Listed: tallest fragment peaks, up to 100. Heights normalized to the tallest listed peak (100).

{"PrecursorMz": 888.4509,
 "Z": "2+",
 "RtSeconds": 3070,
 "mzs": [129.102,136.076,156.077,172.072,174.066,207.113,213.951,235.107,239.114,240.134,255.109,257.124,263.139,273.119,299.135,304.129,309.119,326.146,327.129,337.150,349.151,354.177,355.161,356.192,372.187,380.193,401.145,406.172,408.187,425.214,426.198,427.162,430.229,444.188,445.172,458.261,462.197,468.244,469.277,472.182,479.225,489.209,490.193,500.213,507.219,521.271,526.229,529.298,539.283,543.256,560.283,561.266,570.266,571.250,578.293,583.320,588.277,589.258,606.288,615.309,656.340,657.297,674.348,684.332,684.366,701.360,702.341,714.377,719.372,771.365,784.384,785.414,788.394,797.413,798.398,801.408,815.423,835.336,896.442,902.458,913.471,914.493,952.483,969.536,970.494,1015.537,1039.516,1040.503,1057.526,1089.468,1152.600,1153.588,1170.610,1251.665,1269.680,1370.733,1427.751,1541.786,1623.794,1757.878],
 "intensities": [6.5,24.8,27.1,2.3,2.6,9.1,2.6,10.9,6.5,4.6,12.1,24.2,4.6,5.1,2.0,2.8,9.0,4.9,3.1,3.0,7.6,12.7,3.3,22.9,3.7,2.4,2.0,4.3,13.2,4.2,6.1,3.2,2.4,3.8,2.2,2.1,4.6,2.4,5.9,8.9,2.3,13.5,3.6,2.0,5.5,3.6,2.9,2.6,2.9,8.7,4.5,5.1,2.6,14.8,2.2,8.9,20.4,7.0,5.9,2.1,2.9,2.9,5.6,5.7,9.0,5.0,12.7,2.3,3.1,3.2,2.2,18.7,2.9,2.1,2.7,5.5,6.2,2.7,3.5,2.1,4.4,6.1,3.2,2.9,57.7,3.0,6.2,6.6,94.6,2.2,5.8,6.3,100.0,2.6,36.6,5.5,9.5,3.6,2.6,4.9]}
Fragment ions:
136.076 → immonium Y
156.077 → y1
172.072 → internal NG
207.113 → a2
235.107 → b2
239.114 → y2-H2O
255.109 → internal NGT-H2O
257.124 → y2
273.119 → internal NGT
349.151 → b3
356.192 → y3
372.187 → internal NGTV
406.172 → b4
430.229 → internal TTNI
469.277 → y4
479.225 → a5
489.209 → b5-H2O
490.193 → b5-NH3
507.219 → b5
578.293 → a6
583.320 → y5
588.277 → b6-H2O
589.258 → b6-NH3
606.288 → b6
684.366 → y6
701.360 → b7-H2O
702.341 → b7-NH3
714.377 → y14²⁺
719.372 → b7
785.414 → y7
788.394 → b8-H2O
798.398 → y16-NH3²⁺
896.442 → y8-NH3
913.471 → y8
952.483 → y9-H2O
970.494 → y9
1039.516 → y10-H2O
1040.503 → y10-NH3
1057.526 → y10
1152.600 → y11-H2O
1153.588 → y11-NH3
1170.610 → y11
1251.665 → y12-H2O
1269.680 → y12
1370.733 → y13
1427.751 → y14
1541.786 → y15
Match: YANGTVLSGQTTNIVTH
Assignment confidence: near certain, 99%
Modifications: none
Molecular formula: C76H122N22O27
Calculated monoisotopic mass: 1774.8850 Da
Mass error: +1.3 ppm
Source protein: Bone morphogenetic protein receptor type-2 (BMPR2, Q13873)
Position in protein: 825-841
Neutral mass: 1774.887 Da

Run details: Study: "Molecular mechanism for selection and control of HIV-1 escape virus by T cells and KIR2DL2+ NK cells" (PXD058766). The study covers Homo sapiens and Human immunodeficiency virus 1. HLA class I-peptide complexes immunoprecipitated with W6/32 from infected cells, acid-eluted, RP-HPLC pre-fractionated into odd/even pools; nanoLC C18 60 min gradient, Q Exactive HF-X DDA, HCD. Experimental condition: strain: CD4.221-C*12:02; material: B lymphoblastoid cells; treatment: HIV-1 NL4-3 PolV472A infection; genotype: virus Pol V472A mutant; time: 3 days post infection; extract: HLA class I peptides (W6/32 immunoprecipitation); fraction: odd fraction pool. Measurement was carried out with no protease digestion.